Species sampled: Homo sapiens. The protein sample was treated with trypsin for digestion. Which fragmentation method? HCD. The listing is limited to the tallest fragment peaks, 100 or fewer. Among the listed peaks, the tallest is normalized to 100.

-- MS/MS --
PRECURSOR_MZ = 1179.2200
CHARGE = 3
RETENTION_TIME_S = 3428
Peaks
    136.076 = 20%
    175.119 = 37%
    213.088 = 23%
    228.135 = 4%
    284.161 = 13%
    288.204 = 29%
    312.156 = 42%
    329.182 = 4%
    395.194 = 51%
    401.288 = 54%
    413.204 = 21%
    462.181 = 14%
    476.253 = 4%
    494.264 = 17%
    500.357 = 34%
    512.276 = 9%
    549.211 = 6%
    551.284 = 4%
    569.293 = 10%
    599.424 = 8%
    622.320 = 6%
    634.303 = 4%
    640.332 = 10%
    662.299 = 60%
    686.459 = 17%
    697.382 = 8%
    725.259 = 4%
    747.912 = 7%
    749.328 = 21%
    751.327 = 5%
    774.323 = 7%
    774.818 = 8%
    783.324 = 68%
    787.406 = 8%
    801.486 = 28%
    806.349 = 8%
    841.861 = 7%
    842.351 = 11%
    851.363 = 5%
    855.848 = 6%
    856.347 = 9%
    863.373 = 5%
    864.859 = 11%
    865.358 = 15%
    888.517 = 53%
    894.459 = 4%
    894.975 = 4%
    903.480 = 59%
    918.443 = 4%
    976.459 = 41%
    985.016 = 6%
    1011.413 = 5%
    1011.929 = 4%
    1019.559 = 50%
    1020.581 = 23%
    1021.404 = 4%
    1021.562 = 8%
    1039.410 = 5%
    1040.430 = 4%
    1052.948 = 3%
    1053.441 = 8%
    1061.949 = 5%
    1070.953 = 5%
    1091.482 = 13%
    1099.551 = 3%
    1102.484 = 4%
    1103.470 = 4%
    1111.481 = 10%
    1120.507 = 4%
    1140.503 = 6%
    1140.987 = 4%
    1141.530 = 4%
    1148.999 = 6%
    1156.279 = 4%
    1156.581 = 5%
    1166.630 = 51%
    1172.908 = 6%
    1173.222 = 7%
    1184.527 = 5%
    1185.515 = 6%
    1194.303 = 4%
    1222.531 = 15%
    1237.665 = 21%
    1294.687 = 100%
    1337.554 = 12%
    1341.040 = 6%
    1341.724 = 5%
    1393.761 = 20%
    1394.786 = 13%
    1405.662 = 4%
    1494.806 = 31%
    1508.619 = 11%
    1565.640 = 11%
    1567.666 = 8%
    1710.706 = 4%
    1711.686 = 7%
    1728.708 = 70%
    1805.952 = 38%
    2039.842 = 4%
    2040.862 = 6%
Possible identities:
1. MFGQSISGGIDMDGNGYPDVTVGAFMSDSVVLLR (0.90)
Chemical formula: C153H239N39O51S3; Source protein: Integrin alpha-9 (ITGA9, Q13797); Observed mass: 3534.638 Da; Stretches of unproven order: M1-G16, P18-V20
Ions assigned:
imm. Y	136.076
y1	175.119
int PD	213.088
int GGI	228.135
y2	288.204
int PDV	312.156
int QSI	329.182
y3	401.288
int PDVT	413.204
y4	500.357
int PDVTV	512.276
int PDVTVG	569.293
y5	599.424
y6	686.459
y13 2+	697.382
y14 2+	747.912
y7	801.486
y8	888.517
y17-NH3 2+	894.975
y17 2+	903.480
y18 2+	985.016
y9	1019.559
y10	1166.630
prec-H2O 3+	1173.222
y11	1237.665
y12	1294.687
y13	1393.761
y14	1494.806
b16	1567.666
y17	1805.952